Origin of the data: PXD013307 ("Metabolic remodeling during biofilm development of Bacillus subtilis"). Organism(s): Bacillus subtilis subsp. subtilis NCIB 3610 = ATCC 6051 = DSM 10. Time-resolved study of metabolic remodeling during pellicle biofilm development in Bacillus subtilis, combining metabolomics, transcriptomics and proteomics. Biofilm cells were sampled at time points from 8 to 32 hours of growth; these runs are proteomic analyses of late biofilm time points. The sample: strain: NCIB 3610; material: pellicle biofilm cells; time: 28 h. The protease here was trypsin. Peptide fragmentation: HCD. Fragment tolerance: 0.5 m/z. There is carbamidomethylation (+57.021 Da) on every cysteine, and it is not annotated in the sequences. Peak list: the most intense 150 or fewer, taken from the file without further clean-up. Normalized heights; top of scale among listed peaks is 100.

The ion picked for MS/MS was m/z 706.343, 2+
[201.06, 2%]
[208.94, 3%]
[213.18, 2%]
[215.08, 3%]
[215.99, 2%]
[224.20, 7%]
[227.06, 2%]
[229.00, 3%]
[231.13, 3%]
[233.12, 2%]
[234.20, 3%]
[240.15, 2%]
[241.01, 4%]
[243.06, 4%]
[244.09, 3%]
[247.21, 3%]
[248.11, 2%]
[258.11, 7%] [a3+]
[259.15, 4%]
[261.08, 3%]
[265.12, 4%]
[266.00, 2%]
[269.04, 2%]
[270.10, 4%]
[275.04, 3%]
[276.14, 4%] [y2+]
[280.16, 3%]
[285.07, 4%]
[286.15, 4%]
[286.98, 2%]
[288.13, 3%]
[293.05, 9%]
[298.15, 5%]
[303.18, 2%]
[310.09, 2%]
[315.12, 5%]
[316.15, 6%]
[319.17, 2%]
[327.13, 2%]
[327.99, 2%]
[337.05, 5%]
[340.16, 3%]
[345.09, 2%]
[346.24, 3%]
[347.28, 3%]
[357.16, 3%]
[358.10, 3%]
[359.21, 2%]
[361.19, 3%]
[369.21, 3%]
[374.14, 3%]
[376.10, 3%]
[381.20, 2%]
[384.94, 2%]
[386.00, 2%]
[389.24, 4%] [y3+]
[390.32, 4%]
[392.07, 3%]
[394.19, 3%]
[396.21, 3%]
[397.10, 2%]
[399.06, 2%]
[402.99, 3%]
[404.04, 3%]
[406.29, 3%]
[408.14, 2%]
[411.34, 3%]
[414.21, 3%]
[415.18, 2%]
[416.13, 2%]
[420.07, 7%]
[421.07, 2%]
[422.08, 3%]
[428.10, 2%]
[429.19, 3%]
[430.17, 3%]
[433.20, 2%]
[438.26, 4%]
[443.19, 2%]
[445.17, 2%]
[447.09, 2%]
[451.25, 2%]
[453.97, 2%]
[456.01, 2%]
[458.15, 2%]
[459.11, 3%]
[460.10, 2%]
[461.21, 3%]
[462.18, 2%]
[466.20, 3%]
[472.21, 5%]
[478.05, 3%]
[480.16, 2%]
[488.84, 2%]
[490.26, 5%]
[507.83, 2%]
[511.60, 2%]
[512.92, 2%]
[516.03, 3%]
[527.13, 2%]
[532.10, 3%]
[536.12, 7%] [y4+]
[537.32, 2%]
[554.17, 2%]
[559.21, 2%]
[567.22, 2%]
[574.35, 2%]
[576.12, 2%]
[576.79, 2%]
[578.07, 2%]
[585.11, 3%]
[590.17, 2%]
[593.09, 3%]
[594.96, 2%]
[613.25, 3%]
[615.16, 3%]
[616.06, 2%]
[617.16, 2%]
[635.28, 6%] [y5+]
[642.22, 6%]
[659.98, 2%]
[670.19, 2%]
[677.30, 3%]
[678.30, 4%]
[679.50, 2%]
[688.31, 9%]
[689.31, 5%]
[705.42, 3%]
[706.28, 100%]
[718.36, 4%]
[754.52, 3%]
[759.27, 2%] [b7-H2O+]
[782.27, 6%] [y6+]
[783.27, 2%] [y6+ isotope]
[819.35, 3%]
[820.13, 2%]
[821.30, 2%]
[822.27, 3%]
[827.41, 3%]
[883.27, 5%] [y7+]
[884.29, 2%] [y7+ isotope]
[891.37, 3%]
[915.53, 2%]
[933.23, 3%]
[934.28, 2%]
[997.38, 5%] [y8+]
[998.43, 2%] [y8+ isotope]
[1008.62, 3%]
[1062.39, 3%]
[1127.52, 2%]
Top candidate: VGEENTFVM(+15.99)LEK (prob. 99%)
Modified residues: oxidation on M9 | Molecular formula: C61H98N14O22S | Bond coverage: 7 of 11 | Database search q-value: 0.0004 | Measured neutral mass: 1410.671 Da | Residues the ladder does not order: V1-E4, E11-K12